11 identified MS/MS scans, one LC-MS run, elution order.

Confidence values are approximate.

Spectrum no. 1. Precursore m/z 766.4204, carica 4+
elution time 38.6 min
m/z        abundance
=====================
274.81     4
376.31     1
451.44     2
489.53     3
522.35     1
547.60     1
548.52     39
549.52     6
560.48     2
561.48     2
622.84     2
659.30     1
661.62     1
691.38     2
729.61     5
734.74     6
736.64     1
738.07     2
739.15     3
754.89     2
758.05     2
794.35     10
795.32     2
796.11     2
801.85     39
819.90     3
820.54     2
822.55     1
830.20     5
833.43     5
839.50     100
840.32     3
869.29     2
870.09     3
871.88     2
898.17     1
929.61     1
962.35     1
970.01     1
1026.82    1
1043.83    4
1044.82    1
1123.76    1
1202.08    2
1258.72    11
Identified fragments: y1 +K(tmtpro) 451.44; y2 +P 548.52; y2++ 274.81; b5 794.35; y2 iso1 549.52; b5 iso1 795.32
What it could be:
* (tmtpro)-ADTTTPTTIDPIHEPPSLPPEPK(tmtpro): fairly high, 90%
Precursor mass error: +1.8 ppm

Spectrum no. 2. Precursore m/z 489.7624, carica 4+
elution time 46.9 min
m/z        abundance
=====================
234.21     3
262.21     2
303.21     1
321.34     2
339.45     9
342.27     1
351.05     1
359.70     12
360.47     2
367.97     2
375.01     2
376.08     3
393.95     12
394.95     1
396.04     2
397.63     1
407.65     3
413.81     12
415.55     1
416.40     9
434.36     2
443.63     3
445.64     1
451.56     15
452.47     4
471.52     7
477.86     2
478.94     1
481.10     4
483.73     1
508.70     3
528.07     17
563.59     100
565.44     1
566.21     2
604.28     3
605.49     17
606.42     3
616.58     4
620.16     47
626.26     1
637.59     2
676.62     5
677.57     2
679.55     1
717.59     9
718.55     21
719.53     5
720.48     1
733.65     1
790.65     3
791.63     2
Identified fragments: y2 +SR 262.21; y7++ 471.52; y8++ +I 528.07; y9++ +A 563.59; y10++ +I 620.16; y10+++ 413.81; y11++ +L 676.62; y11+++ 451.56; b1 +(tmtpro)-E 434.36; b3 +GN 605.49; b4 +L 718.55; b5++ +I 416.40; b3 iso1 606.42; b4 iso1 719.53
What it could be:
* (tmtpro)-EGNLIAIFHEEHSR: high, 99%
Precursor mass error: +1.0 ppm

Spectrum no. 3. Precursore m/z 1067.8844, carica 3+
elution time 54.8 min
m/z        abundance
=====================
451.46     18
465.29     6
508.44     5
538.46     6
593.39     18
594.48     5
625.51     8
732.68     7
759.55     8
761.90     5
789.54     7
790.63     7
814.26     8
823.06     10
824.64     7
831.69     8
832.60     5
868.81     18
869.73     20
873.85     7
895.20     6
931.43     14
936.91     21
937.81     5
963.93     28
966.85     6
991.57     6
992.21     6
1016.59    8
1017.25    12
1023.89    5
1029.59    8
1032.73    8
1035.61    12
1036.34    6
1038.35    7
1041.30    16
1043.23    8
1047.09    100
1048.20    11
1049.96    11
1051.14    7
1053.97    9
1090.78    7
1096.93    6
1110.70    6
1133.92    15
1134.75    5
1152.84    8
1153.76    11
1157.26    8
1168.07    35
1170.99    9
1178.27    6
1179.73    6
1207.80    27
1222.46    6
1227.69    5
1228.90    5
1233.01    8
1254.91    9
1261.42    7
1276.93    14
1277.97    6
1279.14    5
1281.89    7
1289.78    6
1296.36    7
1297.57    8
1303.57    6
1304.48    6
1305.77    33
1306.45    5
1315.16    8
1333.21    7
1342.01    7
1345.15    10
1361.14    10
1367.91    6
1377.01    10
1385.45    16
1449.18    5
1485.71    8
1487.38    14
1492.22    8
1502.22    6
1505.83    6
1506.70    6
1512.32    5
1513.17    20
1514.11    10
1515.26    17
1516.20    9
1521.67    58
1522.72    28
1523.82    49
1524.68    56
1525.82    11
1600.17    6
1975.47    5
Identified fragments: y1 +K(tmtpro) 451.46; y2 +S 538.46; y3 +S 625.51; y5 +EN 868.81; y9++ 823.06; y11++ +SE 931.43; y13++ +GN 1016.59; y15++ +SF 1133.92; b1 +(tmtpro)-C(cam) 465.29; b2 +Q 593.39; b4 +PV 789.54; b5 +F 936.91; b6 +S 1023.89; b7 +F 1170.99; b8 +G 1227.69; b9 +N 1342.01; b15++ 1168.07; b7-H2O 1152.84; b7-NH3 1153.76; b2 iso1 594.48; b5 iso1 937.81
What it could be:
* (tmtpro)-C(cam)QPVFSFGNSEQTK(tmtpro)DENSSK(tmtpro): high, 99%
Precursor mass error: +2.6 ppm

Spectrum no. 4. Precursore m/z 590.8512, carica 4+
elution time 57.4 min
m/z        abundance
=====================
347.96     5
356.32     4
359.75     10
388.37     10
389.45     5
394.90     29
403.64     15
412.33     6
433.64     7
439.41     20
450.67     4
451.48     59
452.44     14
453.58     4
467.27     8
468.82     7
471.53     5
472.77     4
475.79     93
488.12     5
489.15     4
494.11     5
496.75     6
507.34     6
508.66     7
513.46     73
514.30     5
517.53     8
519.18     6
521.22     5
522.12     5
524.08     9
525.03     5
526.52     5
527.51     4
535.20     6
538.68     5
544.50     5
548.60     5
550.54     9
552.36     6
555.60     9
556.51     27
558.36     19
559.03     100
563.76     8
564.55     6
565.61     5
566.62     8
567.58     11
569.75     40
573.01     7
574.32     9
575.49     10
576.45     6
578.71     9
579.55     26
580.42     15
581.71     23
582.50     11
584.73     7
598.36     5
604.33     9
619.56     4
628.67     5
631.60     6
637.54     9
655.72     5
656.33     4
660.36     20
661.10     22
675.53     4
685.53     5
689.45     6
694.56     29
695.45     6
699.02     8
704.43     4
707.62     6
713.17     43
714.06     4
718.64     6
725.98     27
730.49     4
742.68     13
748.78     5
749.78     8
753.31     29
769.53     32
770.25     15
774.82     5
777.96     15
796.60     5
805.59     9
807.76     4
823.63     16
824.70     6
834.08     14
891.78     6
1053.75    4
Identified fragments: y1 +K(tmtpro) 451.48; y2 +Q 579.55; y3 +D 694.56; y4 +E 823.63; y7++ +DK(tmtpro)I 742.68; y8++ +A 777.96; b4 707.62; b6++ +VA 439.41; b8++ +DK(tmtpro) 713.17; b9++ +I 769.53; b10++ +E 834.08; y4-H2O 805.59; y1 iso1 452.44; y3 iso1 695.45; y4 iso1 824.70
What it could be:
* (tmtpro)-TSLTVADK(tmtpro)IEDQK(tmtpro): high, 99%
Precursor mass error: -1.0 ppm

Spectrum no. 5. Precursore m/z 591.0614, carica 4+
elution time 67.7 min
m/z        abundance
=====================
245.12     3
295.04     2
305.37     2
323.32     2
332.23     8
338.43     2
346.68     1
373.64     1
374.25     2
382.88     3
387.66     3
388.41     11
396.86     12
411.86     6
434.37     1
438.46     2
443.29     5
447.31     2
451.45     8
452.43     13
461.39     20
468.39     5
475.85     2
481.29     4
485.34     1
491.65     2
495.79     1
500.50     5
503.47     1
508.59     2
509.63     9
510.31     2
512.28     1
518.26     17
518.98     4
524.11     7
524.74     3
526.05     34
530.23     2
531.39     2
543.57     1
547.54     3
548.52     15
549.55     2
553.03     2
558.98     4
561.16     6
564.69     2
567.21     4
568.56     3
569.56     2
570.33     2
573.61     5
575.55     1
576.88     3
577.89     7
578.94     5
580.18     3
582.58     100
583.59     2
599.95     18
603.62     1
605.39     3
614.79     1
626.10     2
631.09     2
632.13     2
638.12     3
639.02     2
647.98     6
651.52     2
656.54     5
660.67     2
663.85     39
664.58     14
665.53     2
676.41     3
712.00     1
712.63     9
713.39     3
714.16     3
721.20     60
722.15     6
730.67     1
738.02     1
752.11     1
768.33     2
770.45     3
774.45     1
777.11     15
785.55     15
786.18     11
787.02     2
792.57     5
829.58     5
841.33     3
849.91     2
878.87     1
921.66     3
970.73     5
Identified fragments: y1 +K(tmtpro) 451.45; y4 +LDI 792.57; y4++ 396.86; y5 +E 921.66; y5++ 461.39; y7++ +DQ 582.58; b9++ 721.20; b10++ +E 785.55
What it could be:
* (tmtpro)-WDYTAQQDQELDIK(tmtpro): fairly high, 85%
Precursor mass error: +0.8 ppm

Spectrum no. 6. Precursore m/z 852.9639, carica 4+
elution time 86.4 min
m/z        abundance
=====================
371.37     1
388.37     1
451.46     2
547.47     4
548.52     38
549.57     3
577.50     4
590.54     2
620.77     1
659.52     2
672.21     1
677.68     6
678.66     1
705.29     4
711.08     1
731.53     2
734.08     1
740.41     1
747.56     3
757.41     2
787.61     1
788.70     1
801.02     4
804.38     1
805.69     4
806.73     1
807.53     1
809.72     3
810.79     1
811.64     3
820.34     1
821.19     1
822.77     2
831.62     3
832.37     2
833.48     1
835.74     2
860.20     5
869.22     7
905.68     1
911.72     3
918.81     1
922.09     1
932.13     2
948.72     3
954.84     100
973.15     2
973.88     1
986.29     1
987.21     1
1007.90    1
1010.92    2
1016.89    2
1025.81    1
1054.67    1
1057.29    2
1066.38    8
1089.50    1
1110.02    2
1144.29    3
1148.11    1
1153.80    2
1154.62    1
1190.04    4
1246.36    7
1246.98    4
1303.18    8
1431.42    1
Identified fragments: y1 +K(tmtpro) 451.46; y2 +P 548.52; y3 +E 677.68; y4 +Q 805.69; b4 811.64; b12++ 860.20; b14++ +PE 973.15; b16++ +SV 1066.38; b17++ +S 1110.02; b18++ +C(cam) 1190.04; b19++ +I 1246.36; b20++ +L 1303.18; b22+++ +QE 954.84; y2 iso1 549.57; y3 iso1 678.66; y4 iso1 806.73
What it could be:
* (tmtpro)-ITYETQISPRPQPESVSC(cam)ILQEPK(tmtpro): high, 99%
Precursor mass error: +0.3 ppm

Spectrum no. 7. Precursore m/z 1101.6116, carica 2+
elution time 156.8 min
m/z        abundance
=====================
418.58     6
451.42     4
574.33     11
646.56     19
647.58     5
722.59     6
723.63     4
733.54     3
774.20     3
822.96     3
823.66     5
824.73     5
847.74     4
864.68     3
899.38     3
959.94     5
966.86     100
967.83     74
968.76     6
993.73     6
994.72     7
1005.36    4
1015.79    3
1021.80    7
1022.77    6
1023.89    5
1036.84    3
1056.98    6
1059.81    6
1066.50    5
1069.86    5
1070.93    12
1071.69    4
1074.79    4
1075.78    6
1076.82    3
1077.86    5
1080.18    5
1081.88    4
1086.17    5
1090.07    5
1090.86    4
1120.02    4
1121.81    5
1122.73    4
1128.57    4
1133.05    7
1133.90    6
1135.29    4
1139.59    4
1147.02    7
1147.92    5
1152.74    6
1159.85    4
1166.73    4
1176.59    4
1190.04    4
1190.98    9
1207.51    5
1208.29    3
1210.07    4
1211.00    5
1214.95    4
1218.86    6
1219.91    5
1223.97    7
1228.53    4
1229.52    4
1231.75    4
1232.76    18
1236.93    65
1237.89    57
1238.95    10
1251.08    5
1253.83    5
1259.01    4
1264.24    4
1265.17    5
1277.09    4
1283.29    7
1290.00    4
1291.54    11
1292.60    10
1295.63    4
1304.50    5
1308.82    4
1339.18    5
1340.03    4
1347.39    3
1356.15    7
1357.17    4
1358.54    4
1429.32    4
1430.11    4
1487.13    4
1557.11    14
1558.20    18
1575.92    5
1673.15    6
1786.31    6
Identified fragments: y10 966.86; y11 +D 1081.88; y12 +Q 1210.07; y15 +SME 1557.11; b1 +(tmtpro)-L 418.58; b3 +LD 646.56; b4 +S 733.54; b5 +M 864.68; b6 +E 993.73; b7 +Q 1121.81; b8 +D 1236.93; b8-H2O 1218.86; b12-NH3 1558.20; b3 iso1 647.58; y10 iso1 967.83; b7 iso1 1122.73; b8 iso1 1237.89
What it could be:
* (tmtpro)-LLDSMEQDPGALLLGAVR: fairly high, 90%
Precursor mass error: +1.6 ppm

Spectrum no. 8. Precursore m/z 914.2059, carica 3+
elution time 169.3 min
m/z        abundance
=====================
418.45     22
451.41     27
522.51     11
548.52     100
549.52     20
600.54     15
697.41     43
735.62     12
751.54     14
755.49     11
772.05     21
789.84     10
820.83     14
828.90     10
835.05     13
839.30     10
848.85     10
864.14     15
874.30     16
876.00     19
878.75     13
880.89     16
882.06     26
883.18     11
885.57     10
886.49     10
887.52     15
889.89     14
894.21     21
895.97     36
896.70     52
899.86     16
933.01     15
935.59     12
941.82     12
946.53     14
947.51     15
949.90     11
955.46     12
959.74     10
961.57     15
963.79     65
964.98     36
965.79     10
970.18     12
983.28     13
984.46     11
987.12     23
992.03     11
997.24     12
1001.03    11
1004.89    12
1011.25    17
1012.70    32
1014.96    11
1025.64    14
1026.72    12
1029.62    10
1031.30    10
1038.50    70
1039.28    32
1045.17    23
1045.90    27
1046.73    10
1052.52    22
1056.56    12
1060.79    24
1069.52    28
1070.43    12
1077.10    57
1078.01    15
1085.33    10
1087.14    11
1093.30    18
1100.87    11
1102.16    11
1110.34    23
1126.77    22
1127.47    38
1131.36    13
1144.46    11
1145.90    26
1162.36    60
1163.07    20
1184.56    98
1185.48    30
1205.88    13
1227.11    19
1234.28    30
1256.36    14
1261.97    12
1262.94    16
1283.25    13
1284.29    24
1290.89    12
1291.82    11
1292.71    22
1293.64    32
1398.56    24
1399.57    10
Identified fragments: y1 +K(tmtpro) 451.41; y2 +A 522.51; y8++ 755.49; y10++ +DM 878.75; y15++ 1162.36; b1 +(tmtpro)-I 418.45; b10++ 882.06; b11++ +E 946.53; b12++ +E 1011.25; b13++ +V 1060.79; b14++ +V 1110.34; b15++ +A 1145.90
What it could be:
* (tmtpro)-IPDEIIDMVK(tmtpro)EEVVAK(tmtpro): high, 99%
Precursor mass error: +1.6 ppm

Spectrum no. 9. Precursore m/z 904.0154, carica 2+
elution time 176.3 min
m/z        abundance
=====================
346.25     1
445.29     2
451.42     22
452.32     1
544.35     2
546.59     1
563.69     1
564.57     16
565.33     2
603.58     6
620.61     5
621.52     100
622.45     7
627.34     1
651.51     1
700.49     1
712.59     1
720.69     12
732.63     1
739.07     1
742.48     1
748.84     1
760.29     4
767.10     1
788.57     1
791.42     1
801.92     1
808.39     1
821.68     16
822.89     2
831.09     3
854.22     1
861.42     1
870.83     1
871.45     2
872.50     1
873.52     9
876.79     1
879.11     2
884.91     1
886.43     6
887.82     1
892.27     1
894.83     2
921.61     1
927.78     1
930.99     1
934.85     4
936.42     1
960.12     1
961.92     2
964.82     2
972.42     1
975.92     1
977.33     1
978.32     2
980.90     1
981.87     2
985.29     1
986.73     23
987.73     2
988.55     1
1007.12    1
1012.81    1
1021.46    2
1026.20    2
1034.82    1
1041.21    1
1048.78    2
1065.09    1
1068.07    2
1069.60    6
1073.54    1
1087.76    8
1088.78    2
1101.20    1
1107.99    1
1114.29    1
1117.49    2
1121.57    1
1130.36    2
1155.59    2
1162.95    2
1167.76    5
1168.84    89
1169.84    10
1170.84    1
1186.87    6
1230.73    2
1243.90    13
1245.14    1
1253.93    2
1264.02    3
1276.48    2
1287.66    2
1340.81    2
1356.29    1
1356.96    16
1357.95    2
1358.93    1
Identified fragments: y1 +K(tmtpro) 451.42; y2 +L 564.57; y3 +G 621.52; y4 +V 720.69; y5 +T 821.68; y6 +I 934.85; y9 +TDL 1264.02; b5 544.35; b8 +TDL 873.52; b9 +I 986.73; b10 +T 1087.76; b11 +V 1186.87; b12 +G 1243.90; b13 +L 1356.96; y3-H2O 603.58; b10-H2O 1069.60; b11-H2O 1168.84; y1 iso1 452.32; y3 iso1 622.45; b9 iso1 987.73; b10 iso1 1088.78; b11-H2O iso1 1169.84; b13 iso1 1357.95
What it could be:
* (ac)-MDGVVTDLITVGLK(tmtpro): high, 99%
Precursor mass error: +1.6 ppm

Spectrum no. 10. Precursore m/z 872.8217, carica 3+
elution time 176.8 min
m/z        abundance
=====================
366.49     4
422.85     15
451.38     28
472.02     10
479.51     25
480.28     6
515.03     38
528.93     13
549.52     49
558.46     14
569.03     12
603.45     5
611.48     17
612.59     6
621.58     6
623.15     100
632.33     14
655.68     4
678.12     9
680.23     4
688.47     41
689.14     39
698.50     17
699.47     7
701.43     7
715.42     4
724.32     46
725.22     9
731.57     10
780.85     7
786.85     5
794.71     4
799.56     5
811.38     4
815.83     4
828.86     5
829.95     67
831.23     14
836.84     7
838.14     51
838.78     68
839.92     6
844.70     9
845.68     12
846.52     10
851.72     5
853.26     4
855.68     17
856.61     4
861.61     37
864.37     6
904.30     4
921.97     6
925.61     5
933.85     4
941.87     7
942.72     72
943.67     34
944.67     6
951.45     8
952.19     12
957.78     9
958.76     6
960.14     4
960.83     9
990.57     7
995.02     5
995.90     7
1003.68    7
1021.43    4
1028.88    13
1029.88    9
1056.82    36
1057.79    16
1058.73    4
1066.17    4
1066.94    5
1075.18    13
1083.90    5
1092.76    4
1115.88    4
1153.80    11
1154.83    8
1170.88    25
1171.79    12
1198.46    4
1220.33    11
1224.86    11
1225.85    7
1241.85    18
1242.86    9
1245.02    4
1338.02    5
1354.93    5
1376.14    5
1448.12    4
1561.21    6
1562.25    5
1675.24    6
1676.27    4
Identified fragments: y1 +K(tmtpro) 451.38; y2 +C(cam) 611.48; y3 +S 698.50; y4 +F 845.68; y5 +P 942.72; y5++ 472.02; y6 +N 1056.82; y6++ 528.93; y7 +N 1170.88; y8 +A 1241.85; y8++ 621.58; y9 +L 1354.93; y9++ 678.12; b3 +(tmtpro)-NAI 603.45; b4 +Q 731.57; b5 +L 844.70; b6 +L 957.78; b6++ 479.51; b7 +A 1028.88; b7++ 515.03; b8 +S 1115.88; b9++ +F 632.33; b10 +L 1376.14; b10++ 688.47; b11++ +A 724.32; b12 +N 1561.21; b13 +N 1675.24; b13++ 838.14; b17++ 1083.90; y7-NH3 1153.80; y8-NH3 1224.86; b9-H2O++ 623.15; b15-H2O++ 951.45; y2 iso1 612.59; y3 iso1 699.47; b6 iso1 958.76; b7 iso1 1029.88; y6 iso1 1057.79; y7-NH3 iso1 1154.83; y7 iso1 1171.79; y8-NH3 iso1 1225.85; y8 iso1 1242.86; b12 iso1 1562.25; b13 iso1 1676.27
What it could be:
* (tmtpro)-NAIQLLASFLANNPFSC(cam)K(tmtpro): high, 99%
Precursor mass error: +1.6 ppm

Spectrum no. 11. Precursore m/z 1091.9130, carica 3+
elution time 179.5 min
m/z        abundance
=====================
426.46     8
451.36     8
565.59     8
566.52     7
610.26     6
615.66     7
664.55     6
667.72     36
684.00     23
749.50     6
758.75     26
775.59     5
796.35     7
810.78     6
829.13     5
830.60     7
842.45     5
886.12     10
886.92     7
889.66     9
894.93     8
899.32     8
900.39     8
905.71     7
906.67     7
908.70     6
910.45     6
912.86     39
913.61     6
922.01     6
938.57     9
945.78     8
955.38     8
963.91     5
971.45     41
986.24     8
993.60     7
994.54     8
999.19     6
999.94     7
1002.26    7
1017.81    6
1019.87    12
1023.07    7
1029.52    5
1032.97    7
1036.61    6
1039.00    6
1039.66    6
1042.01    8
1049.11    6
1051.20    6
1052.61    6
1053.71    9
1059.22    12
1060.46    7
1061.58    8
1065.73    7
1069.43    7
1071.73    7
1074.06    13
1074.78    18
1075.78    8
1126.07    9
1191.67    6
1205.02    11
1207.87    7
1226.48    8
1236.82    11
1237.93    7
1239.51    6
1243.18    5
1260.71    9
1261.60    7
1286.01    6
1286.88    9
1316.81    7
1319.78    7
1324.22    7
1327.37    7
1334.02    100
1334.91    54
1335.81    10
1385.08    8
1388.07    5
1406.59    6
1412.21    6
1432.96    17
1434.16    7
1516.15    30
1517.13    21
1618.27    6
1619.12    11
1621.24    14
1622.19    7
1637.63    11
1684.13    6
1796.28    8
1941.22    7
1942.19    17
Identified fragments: y8 905.71; y11 +PFS 1236.82; y12 +P 1334.02; y12++ 667.72; y13 +V 1432.96; y15++ +SA 796.35; y18++ +MPA 945.78; b5 906.67; b9 1385.08; b10 +M 1516.15; b12 +PA 1684.13; b13++ +S 886.12; b15 +AV 1941.22; b15++ 971.45; y20-H2O++ 1053.71; b14-H2O++ 912.86; b17-H2O++ 1059.22; b6 or b16++ 1019.87; y12 iso1 1334.91; b10 iso1 1517.13
What it could be:
* (tmtpro)-IPLFMLMSFMPASAVPPFSC(cam)GVISTLR: fairly high, 90%
Precursor mass error: +0.4 ppm

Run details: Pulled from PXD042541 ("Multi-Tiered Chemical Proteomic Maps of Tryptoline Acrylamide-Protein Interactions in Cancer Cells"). Sampled organism(s): Homo sapiens. Conditions of this sample: strain: Ramos; material: cells. Protein cleavage by trypsin. The fragments were produced by CID. Fragment m/z values are accurate only to about 0.5.